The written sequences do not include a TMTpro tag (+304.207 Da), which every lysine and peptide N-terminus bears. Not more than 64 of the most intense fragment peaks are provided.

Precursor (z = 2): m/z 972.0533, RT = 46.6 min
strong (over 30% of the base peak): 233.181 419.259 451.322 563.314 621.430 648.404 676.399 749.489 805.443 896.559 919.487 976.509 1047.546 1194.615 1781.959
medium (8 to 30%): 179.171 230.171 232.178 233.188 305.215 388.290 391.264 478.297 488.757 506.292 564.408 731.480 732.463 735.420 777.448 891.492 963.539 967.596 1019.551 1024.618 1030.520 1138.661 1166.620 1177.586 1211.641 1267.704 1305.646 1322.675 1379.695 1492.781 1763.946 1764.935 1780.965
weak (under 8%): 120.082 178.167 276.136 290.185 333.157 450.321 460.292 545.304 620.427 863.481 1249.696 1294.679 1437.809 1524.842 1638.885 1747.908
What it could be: {"NSGIENGAFQGLK": 0.99}
PTMs: only the fixed ones | Formula: C73[13C]14H141N19[15N]4O26 | Calculated mass: 1942.0769 Da | Explained intensity: 81% | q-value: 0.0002 | Protein match: Decorin (Dcn, P28654)
Fragment ions: 451.322 y1+; 621.430 y3+; 563.314 b3+; 1047.546 b8+; 676.399 b4+; 805.443 b5+; 419.259 b1+; 896.559 y5+; 648.404 a4+; 976.509 b7+; 919.487 b6+; 1194.615 b9+; 749.489 y4+; 1024.618 y7+; 1322.675 b10+; 1138.661 y8+; 564.408 y2+; 506.292 b2+; 305.215 tag ion; 1019.551 a8+; 732.463 y4-NH3+; 1379.695 b11+; 963.539 precursor-NH3++; 967.596 y6+; 1267.704 y9+; 1030.520 b8-NH3+; 1166.620 a9+; 1492.781 b12+; 777.448 a5+; 478.297 a2+; 391.264 a1+; 891.492 a6+; 731.480 y4-H2O+; 1177.586 b9-NH3+; 1305.646 b10-NH3+; 120.082 imm(F); 1524.842 y12+; 1437.809 y11+; 276.136 internal FQ; 1294.679 a10+; 1249.696 y9-H2O+; 333.157 internal FQG; 545.304 b3-H2O+

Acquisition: Source species: Mus musculus. The study examines how protein solubility (the insoluble proteome) changes in mouse white adipose tissue with aging. Soluble and insoluble tissue fractions were labeled with 18-plex TMT, pooled into one mix, and analyzed as a series of basic pH reverse phase fractions. Conditions of this sample: run type: fraction series; material: white adipose tissue; fraction: basic pH reverse phase fraction 34. For digestion, trypsin was used. Instrument: Q Exactive HF, HCD.